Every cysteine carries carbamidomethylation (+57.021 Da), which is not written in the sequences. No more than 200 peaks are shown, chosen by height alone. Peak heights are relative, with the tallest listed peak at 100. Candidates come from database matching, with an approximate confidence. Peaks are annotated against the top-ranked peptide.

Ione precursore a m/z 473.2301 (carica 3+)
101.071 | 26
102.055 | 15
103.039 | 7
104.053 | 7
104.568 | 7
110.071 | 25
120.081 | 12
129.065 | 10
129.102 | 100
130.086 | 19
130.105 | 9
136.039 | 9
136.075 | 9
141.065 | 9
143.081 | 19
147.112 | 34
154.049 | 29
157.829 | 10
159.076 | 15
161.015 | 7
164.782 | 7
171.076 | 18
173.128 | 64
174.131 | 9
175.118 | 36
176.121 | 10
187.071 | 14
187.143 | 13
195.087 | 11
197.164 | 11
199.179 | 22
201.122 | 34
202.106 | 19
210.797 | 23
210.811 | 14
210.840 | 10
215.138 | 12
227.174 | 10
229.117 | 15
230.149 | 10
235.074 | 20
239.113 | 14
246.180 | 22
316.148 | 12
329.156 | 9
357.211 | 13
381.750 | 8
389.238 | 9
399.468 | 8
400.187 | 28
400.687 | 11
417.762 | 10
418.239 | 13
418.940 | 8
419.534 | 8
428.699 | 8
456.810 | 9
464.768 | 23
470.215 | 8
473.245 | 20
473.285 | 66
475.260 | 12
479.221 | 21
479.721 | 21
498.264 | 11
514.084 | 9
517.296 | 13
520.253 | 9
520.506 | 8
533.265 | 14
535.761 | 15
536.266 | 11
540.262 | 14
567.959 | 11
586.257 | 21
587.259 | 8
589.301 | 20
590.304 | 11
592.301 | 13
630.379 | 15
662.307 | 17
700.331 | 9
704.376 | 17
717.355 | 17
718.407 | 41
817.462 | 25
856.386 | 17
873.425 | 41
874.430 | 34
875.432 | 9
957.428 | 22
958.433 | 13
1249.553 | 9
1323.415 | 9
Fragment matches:
y1 +R	175.118
y4 +GSV	418.239
y5 +D	533.265
y6 +E	662.307
y7²⁺ +H	400.187
y8 +G	856.386
y8²⁺	428.699
y9 +T	957.428
y9²⁺	479.221
y10²⁺ +I	535.761
y11²⁺ +L	592.301
b2 +SM[+15.9949]	235.074
y9-H2O²⁺	470.215
b2-CH4SO	171.076
imm. E	102.055
imm. M	104.053
imm. H	110.071
y1 M+1	176.121
y7²⁺ M+1	400.687
y9²⁺ M+1	479.721
y10²⁺ M+1	536.266
y9 M+1	958.433
Candidates, best first:
- SM[+15.9949]LITGHEDGSVR | almost certain, 99%
Modifications: oxidation on M2
Elemental formula: C57H96N18O22S
Calculated mass: 1416.6667 Da
Explained intensity: 23%
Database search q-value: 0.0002
Protein: Lethal(2) giant larvae protein homolog 1-like isoform X1 (LOC116296285, A0A6P8I5D4)
Residues: 429-441
Measured neutral mass: 1416.668 Da
Residues whose order the peaks leave open: S1-M2, G10-V12

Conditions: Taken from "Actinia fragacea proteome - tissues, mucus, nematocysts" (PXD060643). In terms of species, the sample is from Actinia fragacea. Sample details: extract: SDT buffer protein extract, trypsin digest. Proteolytic enzyme: trypsin. Acquisition instrument: Q Exactive HF.